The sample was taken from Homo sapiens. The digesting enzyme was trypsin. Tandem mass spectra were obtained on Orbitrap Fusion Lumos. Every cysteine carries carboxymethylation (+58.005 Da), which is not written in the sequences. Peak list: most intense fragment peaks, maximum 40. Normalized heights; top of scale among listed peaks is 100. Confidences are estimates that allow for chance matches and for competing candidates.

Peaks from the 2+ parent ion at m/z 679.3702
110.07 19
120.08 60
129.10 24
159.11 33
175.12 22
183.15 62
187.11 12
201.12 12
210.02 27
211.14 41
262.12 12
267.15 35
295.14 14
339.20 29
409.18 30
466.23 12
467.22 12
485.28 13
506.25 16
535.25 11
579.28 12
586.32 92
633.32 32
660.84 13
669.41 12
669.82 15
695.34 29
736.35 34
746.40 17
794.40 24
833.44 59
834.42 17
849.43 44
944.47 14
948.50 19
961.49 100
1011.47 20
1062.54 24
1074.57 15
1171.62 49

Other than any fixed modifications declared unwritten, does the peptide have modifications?
No modification to report.

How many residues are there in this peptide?
It has 12 residues.

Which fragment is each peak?
175.12 y1 +R | 633.32 y5 | 746.40 y6 +L | 833.44 y7 +S | 961.49 y8 +Q | 1074.57 y9 +I | 1171.62 y10 +P | 586.32 y10 2+ | 187.11 b2 +SV | 944.47 y8-NH3 | 159.11 a2 | 339.20 internal PIQ

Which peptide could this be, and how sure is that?
* SVPIQSLSELER, probability 99%

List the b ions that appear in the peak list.
b2.

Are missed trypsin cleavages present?
The peptide contains none.

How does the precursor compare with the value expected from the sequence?
theoretical_mz=679.3697; error=+0.7 ppm.

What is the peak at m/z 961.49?
The peak at m/z 961.49 belongs to y8, i.e. the last 8 residues (QSLSELER), charge 1+.